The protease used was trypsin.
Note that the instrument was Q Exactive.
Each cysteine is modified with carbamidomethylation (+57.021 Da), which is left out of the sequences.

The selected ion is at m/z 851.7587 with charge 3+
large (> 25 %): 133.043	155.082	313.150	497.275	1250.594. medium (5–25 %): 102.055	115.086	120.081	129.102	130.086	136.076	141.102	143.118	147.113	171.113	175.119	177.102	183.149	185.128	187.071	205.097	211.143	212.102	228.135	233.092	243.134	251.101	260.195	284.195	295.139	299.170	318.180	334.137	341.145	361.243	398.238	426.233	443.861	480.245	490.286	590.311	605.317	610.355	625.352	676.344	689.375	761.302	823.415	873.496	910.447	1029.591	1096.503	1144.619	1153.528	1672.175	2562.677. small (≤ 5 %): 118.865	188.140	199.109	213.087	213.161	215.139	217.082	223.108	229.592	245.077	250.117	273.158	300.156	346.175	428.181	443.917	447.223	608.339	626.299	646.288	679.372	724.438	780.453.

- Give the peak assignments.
  147.113 (y1 +K), 260.195 (y2 +I), 361.243 (y3 +T), 490.286 (y4 +E), 605.317 (y5 +D), 676.344 (y6 +A), 823.415 (y7 +F), 910.447 (y8 +S), 1096.503 (y10 +GE), 1153.528 (y11 +G), 1250.594 (y12 +P), 251.101 (b2 +YS), 129.102 (y1-H2O), 130.086 (y1-NH3), 447.223 (y8-NH3^2+), 233.092 (b2-H2O), 346.175 (b3-H2O), 223.108 (a2), 212.102 (PGG internal), 284.195 (AIV internal), 295.139 (PTN-H2O internal), 299.170 (NLA internal), 313.150 (PTN internal), 334.137 (FAD internal), 341.145 (PGGE internal), 426.233 (IPTN internal), 610.355 (PTNLAI internal), 102.055 (imm. E), 120.081 (imm. F), 133.043 (imm. C(cam)), 136.076 (imm. Y)

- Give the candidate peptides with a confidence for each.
  YSIPTNLAIVACPGGESFADETIK
Match confidence: confident, 99%
Likely interfering peptide: GFIEIDGVAIVEQSVK (2+, m/z 852.46): 205.097 (b2), 318.180 (b3), 590.311 (y5), 689.375 (y6), 873.496 (y8), 1029.591 (y10), 1144.619 (y11)